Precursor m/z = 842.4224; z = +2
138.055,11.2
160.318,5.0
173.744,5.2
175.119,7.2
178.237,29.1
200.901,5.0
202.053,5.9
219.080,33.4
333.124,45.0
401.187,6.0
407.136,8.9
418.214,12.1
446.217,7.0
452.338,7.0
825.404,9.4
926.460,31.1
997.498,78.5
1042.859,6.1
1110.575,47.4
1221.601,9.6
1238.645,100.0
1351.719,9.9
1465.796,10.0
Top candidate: AM(+15.99)NIQLATSEISSFR (very high)
Mods: oxidation on M2; Elemental formula: C71H118N20O25S; Monoisotopic mass: 1682.8298 Da; Error: +0.3 ppm; Matched intensity: 76%; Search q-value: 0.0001; Protein: THO complex subunit 4 isoform X1 (LOC113499040, A0A7E5W3G4); Protein positions: 179-193; Measured neutral mass: 1682.830 Da
What each peak is:
138.055,11.2 "unknown"
160.318,5.0 "unknown"
173.744,5.2 "unknown"
175.119,7.2 "y1"
178.237,29.1 "unknown"
200.901,5.0 "unknown"
202.053,5.9 "unknown"
219.080,33.4 "b2"
333.124,45.0 "b3"
401.187,6.0 "unknown"
407.136,8.9 "unknown"
418.214,12.1 "unknown"
446.217,7.0 "unknown"
452.338,7.0 "unknown"
825.404,9.4 "y7"
926.460,31.1 "y8"
997.498,78.5 "y9"
1042.859,6.1 "unknown"
1110.575,47.4 "y10"
1221.601,9.6 "y11-NH3"
1238.645,100.0 "y11"
1351.719,9.9 "y12"
1465.796,10.0 "unknown"

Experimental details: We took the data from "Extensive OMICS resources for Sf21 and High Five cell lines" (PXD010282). Species listed for the study: Spodoptera frugiperda and Trichoplusia ni. Conditions of this sample: strain: High Five; material: cells; extract: tryptic peptides, high pH reversed-phase prefractionated; method: MaxQuant Andromeda peak list, HCD FTMS. The enzyme used for digestion was trypsin. Charge deconvolution was applied to those fragments whose charge was readable.